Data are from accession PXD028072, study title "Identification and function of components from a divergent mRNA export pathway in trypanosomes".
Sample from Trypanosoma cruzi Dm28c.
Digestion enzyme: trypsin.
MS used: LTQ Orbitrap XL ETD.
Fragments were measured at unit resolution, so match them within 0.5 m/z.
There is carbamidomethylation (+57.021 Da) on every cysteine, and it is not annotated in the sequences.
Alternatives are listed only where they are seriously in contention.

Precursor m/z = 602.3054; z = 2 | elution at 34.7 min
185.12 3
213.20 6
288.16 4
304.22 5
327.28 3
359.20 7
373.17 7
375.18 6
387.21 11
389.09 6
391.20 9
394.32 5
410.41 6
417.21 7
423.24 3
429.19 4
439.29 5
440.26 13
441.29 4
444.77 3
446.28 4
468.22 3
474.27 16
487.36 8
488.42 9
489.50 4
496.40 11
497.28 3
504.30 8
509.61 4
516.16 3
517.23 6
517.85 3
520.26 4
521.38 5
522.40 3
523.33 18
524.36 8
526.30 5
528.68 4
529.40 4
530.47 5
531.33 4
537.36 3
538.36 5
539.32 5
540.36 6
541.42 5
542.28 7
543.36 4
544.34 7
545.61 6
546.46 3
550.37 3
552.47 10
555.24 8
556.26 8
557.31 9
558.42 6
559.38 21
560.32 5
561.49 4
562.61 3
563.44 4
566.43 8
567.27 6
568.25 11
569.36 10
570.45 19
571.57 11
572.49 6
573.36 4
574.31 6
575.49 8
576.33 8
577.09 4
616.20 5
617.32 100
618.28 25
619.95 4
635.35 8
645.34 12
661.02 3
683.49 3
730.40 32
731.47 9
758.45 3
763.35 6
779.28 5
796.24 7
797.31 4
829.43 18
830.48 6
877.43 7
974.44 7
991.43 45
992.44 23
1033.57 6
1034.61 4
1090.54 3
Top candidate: IVNNQMIES[Formyl]K [high, 90%]
Modified residues: formylation on S9
Molecular formula: C50H86N14O18S
Calculated monoisotopic mass: 1202.5965 Da
Precursor error: -0.2 ppm
Share of listed intensity explained: 32%
Backbone bonds with an ion: 7 of 9
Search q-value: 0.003
Protein: 60S ribosomal protein L7 (TCDM_01378, V5DR72)
Position in protein: 163-172
Taxon: Trypanosoma cruzi
Order not fixed by the main ion series: E8-K10
Marked peaks:
185.12  a_2
213.20  b_2
327.28  b_3
391.20  y_3
423.24  b_4-H2O
496.40  y_8(2+)
504.30  y_4
617.32  y_5-H2O
618.28  y_5-H2O isotope
635.35  y_5
763.35  y_6
877.43  y_7
974.44  y_8-NH3
991.43  y_8
992.44  y_8 isotope
1090.54  y_9